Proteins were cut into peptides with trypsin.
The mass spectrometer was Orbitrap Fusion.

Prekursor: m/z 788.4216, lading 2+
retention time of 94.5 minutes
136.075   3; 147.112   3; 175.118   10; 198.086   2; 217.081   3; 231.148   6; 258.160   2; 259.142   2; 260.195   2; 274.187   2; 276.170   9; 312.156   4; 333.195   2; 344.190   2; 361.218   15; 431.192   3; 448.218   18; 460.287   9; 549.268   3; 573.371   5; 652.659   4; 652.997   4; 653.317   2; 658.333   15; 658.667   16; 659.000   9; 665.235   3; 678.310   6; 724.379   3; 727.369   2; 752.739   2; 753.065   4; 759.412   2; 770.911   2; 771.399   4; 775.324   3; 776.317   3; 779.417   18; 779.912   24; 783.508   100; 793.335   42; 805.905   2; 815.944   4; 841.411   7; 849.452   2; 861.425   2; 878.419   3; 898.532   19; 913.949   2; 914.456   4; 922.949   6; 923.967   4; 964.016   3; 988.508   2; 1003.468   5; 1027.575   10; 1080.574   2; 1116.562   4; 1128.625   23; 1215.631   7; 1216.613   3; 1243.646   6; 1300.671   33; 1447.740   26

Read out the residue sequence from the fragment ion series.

The uncharged mass of the precursor at m/z 788.4216 (2+) is 1574.829 Da.

y series, reading in from the C-terminus, initial value water plus a proton (19.018):
y1 175.118: +156.100 = R
y2 274.187: +99.069 = V
y3 361.218: +87.031 = S
y4 460.287: +99.069 = V
y5 573.371: +113.084 = L/I
y7 783.508: +210.137 = a gap consistent with L/I + P
y8 898.532: +115.024 = D
y9 1027.575: +129.043 = E
y10 1128.625: +101.050 = T
y11 1243.646: +115.021 = D
y12 1300.671: +57.025 = G
y13 1447.740: +147.069 = F
The gap from the last y ion to the whole peptide (MH+) is 128.10, which corresponds to K

b series | from N-terminus | start H+ (1.007):
b2 276.170: +275.163 = a gap consistent with F + K
b3 333.195: +57.025 = G
b4 448.218: +115.023 = D
b5 549.268: +101.050 = T
b6 678.310: +129.042 = E
b7 793.335: +115.025 = D
b9 1003.468: +210.133 = a gap consistent with L/I + P
b10 1116.562: +113.094 = L/I
b11 1215.631: +99.069 = V
(MH+ - H2O) less the final b ion: 342.19 = a gap consistent with R + W

Combined: KFGDTED[210.133 Da]LVSVR. These steps give only the mass of each gap. L stands for leucine or isoleucine, which have the same mass.

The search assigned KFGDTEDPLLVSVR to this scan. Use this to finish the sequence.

- PL: calculated 210.137, observed 210.133
Total: 1574.830 Da calculated, 1574.829 Da from the precursor.

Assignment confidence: 99%
Fragment annotation:
175.118,y1
217.081,int. DT
258.160,b2-H2O
259.142,b2-NH3
274.187,y2
276.170,b2
333.195,b3
344.190,y3-NH3
361.218,y3
431.192,b4-NH3
448.218,b4
460.287,y4
549.268,b5
573.371,y5
678.310,b6
724.379,y13(2+)
775.324,b7-H2O
776.317,b7-NH3
779.417,prec-H2O(2+)
779.912,prec-NH3(2+)
783.508,y7
793.335,b7
898.532,y8
1003.468,b9
1027.575,y9
1116.562,b10
1128.625,y10
1215.631,b11
1243.646,y11
1300.671,y12
1447.740,y13